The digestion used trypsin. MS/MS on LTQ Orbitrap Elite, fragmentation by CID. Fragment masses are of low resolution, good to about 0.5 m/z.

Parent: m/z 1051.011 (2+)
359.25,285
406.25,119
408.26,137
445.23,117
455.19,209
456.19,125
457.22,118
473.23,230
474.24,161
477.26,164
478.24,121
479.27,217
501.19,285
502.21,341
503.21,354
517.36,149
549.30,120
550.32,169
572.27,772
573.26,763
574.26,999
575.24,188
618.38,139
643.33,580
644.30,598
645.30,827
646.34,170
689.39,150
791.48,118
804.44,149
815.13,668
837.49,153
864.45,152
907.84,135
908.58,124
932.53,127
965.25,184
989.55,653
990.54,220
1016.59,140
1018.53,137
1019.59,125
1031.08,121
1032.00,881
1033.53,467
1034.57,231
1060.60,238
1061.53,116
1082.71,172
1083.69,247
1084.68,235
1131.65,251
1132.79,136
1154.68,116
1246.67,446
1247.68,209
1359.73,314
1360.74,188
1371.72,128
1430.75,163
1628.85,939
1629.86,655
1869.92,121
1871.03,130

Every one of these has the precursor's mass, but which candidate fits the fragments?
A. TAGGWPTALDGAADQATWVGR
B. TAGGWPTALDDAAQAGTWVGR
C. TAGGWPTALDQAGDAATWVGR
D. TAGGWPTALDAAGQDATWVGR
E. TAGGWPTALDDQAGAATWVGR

Chosen: D (TAGGWPTALDAAGQDATWVGR).

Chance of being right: 99%
What each peak is: 445.23 a5; 455.19 b5-H2O; 473.23 b5; 517.36 y4; 618.38 y5; 643.33 a7; 689.39 y6; 804.44 y7; 815.13 y16²⁺; 837.49 b9-H2O; 932.53 y8; 965.25 y19²⁺; 989.55 y9; 990.54 y9 iso1; 1060.60 y10; 1061.53 y10 iso1; 1131.65 y11; 1132.79 y11 iso1; 1246.67 y12; 1247.68 y12 iso1; 1359.73 y13; 1360.74 y13 iso1; 1430.75 y14; 1628.85 y16; 1629.86 y16 iso1; 1869.92 b19; 1871.03 b19 iso1